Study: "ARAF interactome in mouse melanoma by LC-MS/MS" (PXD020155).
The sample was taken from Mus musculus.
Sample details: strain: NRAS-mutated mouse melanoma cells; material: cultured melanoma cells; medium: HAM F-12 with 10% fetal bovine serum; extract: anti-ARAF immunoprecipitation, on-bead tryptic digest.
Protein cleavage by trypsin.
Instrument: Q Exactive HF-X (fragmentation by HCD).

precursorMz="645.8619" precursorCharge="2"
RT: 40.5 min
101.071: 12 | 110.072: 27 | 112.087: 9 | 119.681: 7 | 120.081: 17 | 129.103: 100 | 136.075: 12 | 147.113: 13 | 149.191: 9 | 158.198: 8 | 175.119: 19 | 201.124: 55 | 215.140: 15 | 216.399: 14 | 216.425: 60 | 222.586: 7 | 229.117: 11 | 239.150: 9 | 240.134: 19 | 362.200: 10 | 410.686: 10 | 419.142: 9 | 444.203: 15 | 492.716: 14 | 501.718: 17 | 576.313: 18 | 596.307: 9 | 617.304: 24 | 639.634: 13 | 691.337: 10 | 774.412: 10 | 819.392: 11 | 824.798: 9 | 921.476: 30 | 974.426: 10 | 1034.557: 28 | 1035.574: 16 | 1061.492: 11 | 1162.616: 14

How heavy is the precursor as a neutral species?
Neutral mass = 2 × (m/z − 1.00728) = 1289.709 Da.

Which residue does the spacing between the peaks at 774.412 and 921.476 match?
That is a gap of 147.064, so it matches phenylalanine (F) (residue mass 147.068).

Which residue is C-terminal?
It is arginine (R).

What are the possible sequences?
- KQIFQQLTER, probability 99%

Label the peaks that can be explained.
immonium Q 101.07
immonium R-NH3 112.09
immonium F 120.08
y_1 175.12
b_2-H2O 239.15
b_2-NH3 240.13
y_6 774.41
y_7 921.48
y_8 1034.56
y_9 1162.62

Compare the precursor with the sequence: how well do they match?
Since the calculated m/z is 645.8619, the error works out to 0.0 ppm.